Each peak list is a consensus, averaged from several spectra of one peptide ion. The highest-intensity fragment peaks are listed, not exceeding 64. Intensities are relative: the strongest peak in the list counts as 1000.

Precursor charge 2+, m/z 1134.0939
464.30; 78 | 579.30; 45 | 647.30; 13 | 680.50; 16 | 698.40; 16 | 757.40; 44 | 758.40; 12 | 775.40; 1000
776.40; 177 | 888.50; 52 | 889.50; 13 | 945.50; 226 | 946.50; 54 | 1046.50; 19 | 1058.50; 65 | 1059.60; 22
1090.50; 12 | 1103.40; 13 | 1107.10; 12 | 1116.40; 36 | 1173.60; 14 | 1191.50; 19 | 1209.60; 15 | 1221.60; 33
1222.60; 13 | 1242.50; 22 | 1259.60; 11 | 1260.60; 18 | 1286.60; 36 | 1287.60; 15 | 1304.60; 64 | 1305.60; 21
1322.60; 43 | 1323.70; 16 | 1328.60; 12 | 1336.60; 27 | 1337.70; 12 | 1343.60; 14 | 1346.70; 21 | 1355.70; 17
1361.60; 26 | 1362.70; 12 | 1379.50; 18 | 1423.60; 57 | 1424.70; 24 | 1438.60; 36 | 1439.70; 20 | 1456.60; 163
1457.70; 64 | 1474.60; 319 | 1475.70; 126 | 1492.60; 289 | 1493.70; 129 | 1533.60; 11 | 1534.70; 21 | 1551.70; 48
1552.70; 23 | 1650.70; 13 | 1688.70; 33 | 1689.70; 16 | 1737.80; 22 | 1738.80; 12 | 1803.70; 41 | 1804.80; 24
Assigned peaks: y4 at 464.30, y5 at 579.30, y7-H2O at 757.40, y7 at 775.40, y7 isotope at 776.40, y8 at 888.50, y8 isotope at 889.50, y9 at 945.50, y9 isotope at 946.50, b10 at 1046.50, y10 at 1058.50, y10 isotope at 1059.60, y11 at 1221.60, y11 isotope at 1222.60, b12-H2O at 1304.60, b12 at 1322.60, b12 isotope at 1323.70, y12 at 1336.60, y12 isotope at 1337.70, b13-H2O at 1361.60, y13 at 1423.60, y13 isotope at 1424.70, b14-H2O at 1474.60, b14 at 1492.60, b14 isotope at 1493.70, y14-NH3 at 1534.70, y14 at 1551.70, y14 isotope at 1552.70, b16 at 1688.70, b16 isotope at 1689.70, y16 at 1737.80, y16 isotope at 1738.80, b17 at 1803.70, b17 isotope at 1804.80
Sequences that fit: {"LTTLTSVQSDYLGIPVDGPYK": "high"}
Modifications: none | Molecular formula: C103H163N23O34 | Monoisotopic mass: 2266.1733 Da | Bonds covered: 11 of 20 | Protein: Adenosylhomocysteinase (pi047, O13639) | Position in protein: 407-427

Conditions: Organism of origin: Schizosaccharomyces pombe. Ion dissociation was performed by CID. MS2 resolution: low (0.5 m/z tolerance).